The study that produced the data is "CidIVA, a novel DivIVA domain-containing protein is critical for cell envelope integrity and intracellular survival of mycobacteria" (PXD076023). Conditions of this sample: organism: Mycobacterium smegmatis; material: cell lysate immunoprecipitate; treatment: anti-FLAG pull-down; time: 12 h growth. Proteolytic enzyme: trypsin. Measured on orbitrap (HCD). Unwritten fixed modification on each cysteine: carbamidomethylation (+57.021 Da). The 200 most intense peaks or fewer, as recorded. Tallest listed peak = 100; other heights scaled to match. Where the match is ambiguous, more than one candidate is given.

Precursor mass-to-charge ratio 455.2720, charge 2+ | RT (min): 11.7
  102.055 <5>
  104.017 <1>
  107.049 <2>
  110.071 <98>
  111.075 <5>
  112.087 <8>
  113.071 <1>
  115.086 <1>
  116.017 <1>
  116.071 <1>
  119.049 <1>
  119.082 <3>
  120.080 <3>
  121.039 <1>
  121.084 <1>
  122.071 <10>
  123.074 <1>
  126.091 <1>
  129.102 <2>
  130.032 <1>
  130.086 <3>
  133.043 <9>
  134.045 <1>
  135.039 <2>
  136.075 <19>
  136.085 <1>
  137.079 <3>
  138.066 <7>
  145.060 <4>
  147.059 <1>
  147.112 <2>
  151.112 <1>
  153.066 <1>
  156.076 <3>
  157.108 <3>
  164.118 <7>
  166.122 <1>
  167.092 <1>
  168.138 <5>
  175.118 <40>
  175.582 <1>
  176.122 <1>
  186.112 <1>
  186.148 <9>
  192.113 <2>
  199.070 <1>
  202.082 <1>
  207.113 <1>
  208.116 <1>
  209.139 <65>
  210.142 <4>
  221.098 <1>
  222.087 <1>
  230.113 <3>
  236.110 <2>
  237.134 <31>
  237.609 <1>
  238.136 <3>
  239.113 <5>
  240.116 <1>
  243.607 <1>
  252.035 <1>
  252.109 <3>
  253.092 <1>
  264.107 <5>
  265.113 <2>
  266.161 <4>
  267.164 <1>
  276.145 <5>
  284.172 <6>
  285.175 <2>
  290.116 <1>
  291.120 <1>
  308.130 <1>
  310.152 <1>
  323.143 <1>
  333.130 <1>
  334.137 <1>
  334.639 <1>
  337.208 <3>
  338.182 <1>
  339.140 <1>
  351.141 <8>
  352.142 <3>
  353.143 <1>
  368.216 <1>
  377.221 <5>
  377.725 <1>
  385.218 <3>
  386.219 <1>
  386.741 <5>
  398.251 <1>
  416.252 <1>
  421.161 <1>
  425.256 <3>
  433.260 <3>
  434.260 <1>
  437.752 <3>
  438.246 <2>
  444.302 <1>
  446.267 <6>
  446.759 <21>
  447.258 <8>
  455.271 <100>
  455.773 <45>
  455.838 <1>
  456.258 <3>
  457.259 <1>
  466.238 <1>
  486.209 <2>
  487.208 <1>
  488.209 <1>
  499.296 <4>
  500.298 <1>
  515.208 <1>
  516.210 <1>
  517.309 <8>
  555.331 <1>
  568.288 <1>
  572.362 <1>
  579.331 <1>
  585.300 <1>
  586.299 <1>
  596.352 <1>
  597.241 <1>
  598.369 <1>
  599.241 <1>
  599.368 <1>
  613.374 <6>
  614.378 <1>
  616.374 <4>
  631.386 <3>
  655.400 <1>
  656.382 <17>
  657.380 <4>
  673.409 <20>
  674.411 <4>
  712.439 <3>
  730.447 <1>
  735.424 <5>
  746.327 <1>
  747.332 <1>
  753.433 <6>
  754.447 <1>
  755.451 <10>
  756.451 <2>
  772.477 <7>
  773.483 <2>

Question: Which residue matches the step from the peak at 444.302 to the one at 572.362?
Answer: It works out to 128.060, which fits glutamine (Q) (residue mass 128.059).

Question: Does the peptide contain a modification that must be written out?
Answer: No, none to report.

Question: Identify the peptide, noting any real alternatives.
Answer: HVTQLRR - high

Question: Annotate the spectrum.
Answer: 175.118 -> y(1) | 444.302 -> y(3) | 572.362 -> y(4) | 673.409 -> y(5) | 337.208 -> y(5) 2+ | 772.477 -> y(6) | 386.741 -> y(6) 2+ | 237.134 -> b(2) | 338.182 -> b(3) | 466.238 -> b(4) | 735.424 -> b(6) | 368.216 -> b(6) 2+ | 157.108 -> y(1)-H2O | 555.331 -> y(4)-NH3 | 655.400 -> y(5)-H2O | 656.382 -> y(5)-NH3 | 755.451 -> y(6)-NH3 | 209.139 -> a(2) | 438.246 -> a(4) | 446.267 -> precursor-H2O 2+ | 446.759 -> precursor-NH3 2+ | 455.271 -> precursor 2+ | 230.113 -> int(TQ) | 398.251 -> int(QLR) | 499.296 -> int(TQLR) | 110.071 -> immonium H | 112.087 -> immonium R-NH3 | 111.075 -> immonium H 13C | 176.122 -> y(1) 13C | 210.142 -> a(2) 13C | 238.136 -> b(2) 13C | 447.258 -> precursor-NH3 2+ 13C | 455.773 -> precursor 2+ 13C | 500.298 -> int(TQLR) 13C | 657.380 -> y(5)-NH3 13C | 674.411 -> y(5) 13C | 756.451 -> y(6)-NH3 13C | 773.483 -> y(6) 13C

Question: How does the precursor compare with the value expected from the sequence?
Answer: With a calculated m/z of 455.2725, the error comes to -1.1 ppm.

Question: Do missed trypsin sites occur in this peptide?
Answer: The peptide has 1, after R6.

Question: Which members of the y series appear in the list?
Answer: y1, y3, y4, y5 and y6.

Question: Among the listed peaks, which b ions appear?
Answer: b2, b3, b4 and b6.